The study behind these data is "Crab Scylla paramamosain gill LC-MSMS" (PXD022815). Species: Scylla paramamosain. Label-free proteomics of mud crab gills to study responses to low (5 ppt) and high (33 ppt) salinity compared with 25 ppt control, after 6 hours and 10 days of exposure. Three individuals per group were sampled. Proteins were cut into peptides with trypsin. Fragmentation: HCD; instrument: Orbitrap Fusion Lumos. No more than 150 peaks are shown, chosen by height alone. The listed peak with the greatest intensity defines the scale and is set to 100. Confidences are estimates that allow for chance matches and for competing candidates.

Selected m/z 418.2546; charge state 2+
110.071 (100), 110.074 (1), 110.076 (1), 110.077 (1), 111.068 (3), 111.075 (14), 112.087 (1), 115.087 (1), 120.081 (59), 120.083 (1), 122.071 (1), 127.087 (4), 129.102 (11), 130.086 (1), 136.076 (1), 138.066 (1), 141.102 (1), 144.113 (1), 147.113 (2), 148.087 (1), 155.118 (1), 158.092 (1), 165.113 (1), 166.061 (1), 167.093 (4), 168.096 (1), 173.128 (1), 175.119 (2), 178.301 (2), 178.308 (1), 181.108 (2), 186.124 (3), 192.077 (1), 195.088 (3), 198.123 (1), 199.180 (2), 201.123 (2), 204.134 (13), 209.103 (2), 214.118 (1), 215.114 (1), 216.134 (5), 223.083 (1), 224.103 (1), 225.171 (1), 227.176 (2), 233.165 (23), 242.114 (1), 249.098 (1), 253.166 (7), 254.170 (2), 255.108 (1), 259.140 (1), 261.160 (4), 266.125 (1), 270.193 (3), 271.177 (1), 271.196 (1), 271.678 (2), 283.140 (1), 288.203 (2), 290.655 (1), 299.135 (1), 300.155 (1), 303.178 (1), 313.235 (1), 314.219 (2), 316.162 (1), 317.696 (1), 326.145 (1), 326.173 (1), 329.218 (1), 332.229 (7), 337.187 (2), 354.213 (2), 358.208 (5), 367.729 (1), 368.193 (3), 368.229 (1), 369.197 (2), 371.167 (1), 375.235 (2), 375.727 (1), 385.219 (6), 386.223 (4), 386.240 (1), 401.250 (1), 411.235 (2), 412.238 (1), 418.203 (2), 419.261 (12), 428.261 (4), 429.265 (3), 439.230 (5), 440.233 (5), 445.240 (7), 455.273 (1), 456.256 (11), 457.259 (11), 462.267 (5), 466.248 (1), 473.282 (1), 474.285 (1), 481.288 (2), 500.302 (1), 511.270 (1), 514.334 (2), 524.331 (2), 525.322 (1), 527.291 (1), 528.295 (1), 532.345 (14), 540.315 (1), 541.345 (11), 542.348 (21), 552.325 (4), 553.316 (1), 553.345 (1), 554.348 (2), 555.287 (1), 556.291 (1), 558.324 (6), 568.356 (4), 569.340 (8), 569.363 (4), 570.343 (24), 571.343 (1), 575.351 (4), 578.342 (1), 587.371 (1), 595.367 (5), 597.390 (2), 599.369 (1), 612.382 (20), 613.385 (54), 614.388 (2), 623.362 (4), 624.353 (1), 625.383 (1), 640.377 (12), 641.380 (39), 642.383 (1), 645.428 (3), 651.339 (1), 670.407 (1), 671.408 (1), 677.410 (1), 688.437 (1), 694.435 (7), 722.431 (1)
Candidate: FLLSK(carb)GK, probability 0.45; else IFLSSIR, probability 0.25
More than one peptide fits the precursor and some of the fragments.
Precursor neutral mass: 834.495 Da
Fragment ions, taking the likeliest candidate: 147.113 (y1+), 204.134 (y2+), 375.235 (y3+), 462.267 (y4+), 575.351 (y5+), 688.437 (y6+), 261.160 (b2+), 129.102 (y1-H2O+), 130.086 (y1-NH3+), 186.124 (y2-H2O+), 358.208 (y3-NH3+), 445.240 (y4-NH3+), 558.324 (y5-NH3+), 671.408 (y6-NH3+), 233.165 (a2+), 316.162 (internal SK(carb)G), 120.081 (immonium F)